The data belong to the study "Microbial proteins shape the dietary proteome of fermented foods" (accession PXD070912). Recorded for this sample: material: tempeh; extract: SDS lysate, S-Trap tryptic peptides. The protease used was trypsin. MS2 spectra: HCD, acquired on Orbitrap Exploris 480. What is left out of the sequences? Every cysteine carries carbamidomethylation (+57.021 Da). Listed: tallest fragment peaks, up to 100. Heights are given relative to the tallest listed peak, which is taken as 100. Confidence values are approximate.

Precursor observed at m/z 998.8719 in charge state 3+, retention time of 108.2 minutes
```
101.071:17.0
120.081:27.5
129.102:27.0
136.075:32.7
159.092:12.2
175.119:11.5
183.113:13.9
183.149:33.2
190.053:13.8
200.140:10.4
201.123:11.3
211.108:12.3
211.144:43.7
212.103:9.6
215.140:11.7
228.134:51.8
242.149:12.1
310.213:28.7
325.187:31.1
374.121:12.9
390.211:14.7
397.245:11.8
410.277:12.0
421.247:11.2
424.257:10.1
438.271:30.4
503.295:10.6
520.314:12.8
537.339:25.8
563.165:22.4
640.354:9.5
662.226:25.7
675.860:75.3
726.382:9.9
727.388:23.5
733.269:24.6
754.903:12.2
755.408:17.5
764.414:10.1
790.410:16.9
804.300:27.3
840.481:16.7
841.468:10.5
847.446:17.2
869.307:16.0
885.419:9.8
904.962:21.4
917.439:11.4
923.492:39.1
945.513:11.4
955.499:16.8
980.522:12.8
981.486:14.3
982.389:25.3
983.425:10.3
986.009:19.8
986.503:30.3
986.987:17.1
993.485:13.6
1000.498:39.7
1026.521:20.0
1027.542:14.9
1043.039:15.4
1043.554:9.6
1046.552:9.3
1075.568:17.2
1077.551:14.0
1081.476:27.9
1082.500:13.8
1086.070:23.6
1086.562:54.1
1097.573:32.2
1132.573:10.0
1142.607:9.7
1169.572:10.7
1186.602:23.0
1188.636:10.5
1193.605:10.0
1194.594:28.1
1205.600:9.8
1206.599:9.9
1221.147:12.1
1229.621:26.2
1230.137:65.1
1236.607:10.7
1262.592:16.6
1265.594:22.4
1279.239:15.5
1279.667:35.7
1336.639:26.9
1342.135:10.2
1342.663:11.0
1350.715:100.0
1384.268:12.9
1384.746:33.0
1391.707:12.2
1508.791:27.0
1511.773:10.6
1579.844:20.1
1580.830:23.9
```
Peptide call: LNPLVSSLSLYDIAGTPGVAADISHINTR
Reliability: confident
Modifications: none
Theoretical neutral mass: 2993.5822 Da
Error: +3.9 ppm
Share of listed intensity explained: 44%
Order not shown by the fragments: L1-N2, S9-L10, Y11-I13, P17-V19, N27-T28
Peak identities:
y13: 1350.715
y13^2+: 675.860
y21^2+ iso1: 1086.562
b2: 228.134
immonium Y: 136.075
y10: 1097.573
b3: 325.187
b4: 438.271
y19^2+ iso1: 986.503
PLV internal: 310.213
y15: 1508.791
y24^2+: 1229.621
b5: 537.339
y21^2+: 1086.070
y6: 727.388
y16: 1579.844
y9: 1026.521
y19^2+: 986.009
y15^2+ iso1: 755.408
y16^2+: 790.410
y8: 955.499
y7: 840.481
y3: 390.211
y21-NH3^2+: 1077.551
b5-NH3: 520.314
b2-NH3: 211.108
y15^2+: 754.903
IAG internal: 242.149
a4: 410.277
PLVS internal: 397.245
y1: 175.119
b4-NH3: 421.247
y4: 503.295
a2: 200.140
NPLV internal: 424.257
y14^2+: 726.382
y22^2+: 1142.607
y5: 640.354